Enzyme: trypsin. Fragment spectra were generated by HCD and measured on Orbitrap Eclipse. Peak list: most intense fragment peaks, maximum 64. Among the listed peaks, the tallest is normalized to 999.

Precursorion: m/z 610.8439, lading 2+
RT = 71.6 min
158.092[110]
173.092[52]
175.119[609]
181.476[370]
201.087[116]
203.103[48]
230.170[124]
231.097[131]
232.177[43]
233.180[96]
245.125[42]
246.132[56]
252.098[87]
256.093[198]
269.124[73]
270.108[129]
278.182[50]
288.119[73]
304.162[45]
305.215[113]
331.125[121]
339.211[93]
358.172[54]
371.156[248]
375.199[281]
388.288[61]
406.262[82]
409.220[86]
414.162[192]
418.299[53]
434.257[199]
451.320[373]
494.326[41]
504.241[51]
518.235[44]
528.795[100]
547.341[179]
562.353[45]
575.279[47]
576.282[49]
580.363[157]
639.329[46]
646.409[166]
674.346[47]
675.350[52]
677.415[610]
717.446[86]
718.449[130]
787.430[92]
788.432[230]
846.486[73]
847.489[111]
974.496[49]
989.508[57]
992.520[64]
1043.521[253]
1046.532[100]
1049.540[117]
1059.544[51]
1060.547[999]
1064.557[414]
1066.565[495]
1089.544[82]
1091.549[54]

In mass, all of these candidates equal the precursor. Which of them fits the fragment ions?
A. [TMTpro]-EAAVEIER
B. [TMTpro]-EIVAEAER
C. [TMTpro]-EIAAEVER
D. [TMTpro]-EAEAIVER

B. Matched b and y ion counts: 4 for A, 12 for B, 6 for C and 4 for D.

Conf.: secure
Peak assignments: 175.119 y_1; 375.199 y_3; 434.257 b_1; 547.341 b_2; 646.409 b_3; 305.215 whole tag; 158.092 y_1-NH3; 787.430 y_7; 717.446 b_4; 406.262 a_1; 846.486 b_5; 358.172 y_3-NH3; 504.241 y_4; 575.279 y_5; 674.346 y_6; 304.162 y_2